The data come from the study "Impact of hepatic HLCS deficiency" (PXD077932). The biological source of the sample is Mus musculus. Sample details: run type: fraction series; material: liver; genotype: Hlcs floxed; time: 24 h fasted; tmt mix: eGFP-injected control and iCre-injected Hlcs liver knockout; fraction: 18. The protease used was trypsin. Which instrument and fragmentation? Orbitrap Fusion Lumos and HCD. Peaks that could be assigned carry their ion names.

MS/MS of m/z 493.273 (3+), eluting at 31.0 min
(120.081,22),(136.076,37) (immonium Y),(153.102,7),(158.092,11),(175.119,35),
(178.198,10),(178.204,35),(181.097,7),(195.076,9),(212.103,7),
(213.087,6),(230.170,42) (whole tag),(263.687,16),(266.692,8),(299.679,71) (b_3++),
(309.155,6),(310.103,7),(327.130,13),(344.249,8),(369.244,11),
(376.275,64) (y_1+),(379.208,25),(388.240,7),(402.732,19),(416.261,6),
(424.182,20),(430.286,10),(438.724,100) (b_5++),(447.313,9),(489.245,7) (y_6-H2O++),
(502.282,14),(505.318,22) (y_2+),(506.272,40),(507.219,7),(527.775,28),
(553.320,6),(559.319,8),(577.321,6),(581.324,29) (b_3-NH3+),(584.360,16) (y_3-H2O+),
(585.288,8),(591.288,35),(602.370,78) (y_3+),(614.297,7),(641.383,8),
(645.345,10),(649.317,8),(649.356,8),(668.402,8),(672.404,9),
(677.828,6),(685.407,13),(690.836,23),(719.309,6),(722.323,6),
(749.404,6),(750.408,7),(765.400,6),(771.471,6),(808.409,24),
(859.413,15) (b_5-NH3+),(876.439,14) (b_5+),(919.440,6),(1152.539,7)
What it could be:
* [TMT6plex]-RPDYDPEK[TMT6plex] | almost certain
Modifications: a TMT 6/10/11-plex tag on the N-terminus and a TMT 6/10/11-plex tag on K8
Elemental formula: C60[13C]8H106N14[15N]2O20
Monoisotopic mass: 1476.7978 Da
Bonds covered: 4 of 7
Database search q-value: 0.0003
Protein: Conserved oligomeric Golgi complex subunit 5 (Cog5, Q8C0L8)
Residues: 434-441
Taxon: Mus musculus
Neutral mass: 1476.797 Da
Order not shown by the fragments: R1-D3, Y4-D5
Likely interfering peptide: [TMT6plex]-VTM[Oxidation]ATHPDGFR/3 at m/z 492.92, with 175.119 = y_1+ | 379.208 = y_3+ | 430.286 = b_2+ | 577.321 = b_3+ | 591.288 = y_5+ | 749.404 = b_5+